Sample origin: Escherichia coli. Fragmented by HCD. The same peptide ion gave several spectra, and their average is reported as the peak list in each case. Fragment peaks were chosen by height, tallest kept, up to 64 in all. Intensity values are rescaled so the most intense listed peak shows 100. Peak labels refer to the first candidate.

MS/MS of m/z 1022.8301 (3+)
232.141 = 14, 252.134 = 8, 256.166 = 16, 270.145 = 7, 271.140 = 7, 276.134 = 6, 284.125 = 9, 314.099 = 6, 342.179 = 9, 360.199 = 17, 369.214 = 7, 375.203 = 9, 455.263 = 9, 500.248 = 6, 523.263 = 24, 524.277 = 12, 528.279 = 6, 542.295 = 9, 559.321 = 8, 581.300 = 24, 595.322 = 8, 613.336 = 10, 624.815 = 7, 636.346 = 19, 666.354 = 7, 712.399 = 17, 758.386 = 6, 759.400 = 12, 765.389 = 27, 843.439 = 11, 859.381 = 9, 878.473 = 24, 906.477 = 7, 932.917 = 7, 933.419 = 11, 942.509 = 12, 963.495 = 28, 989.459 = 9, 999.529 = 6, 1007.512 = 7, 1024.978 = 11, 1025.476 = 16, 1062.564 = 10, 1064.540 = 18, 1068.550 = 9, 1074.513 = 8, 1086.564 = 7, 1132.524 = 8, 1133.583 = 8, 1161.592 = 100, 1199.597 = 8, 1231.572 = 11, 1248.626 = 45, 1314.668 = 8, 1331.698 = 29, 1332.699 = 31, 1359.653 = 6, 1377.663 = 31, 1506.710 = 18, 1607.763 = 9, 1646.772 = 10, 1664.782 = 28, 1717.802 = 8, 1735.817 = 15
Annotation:
232.14 → y2+
256.17 → b3+
271.14 → AAGA internal
284.13 → PGE internal
360.20 → y3+
523.26 → y4+
581.30 → y10++
624.82 → y11++
636.35 → y5+
765.39 → y6+
878.47 → y7+
1007.51 → y8+
1024.98 → y19-H2O++
1025.48 → y19-NH3++
1064.54 → y9+
1161.59 → y10+
1248.63 → y11+
1359.65 → y12-H2O+
1377.66 → y12+
1506.71 → y13+
1607.76 → y14+
1646.77 → y15-H2O+
1664.78 → y15+
1717.80 → y16-H2O+
1735.82 → y16+
Possible identities:
* IAAGAS[Propionyl]AVM[Oxidation]VGSMLAGTEESPGEIELYQGR, 65%
* IAAGAS[Propionyl]AVMVGSM[Oxidation]LAGTEESPGEIELYQGR, 35%
The peaks do not settle the modification site.
Species: Escherichia coli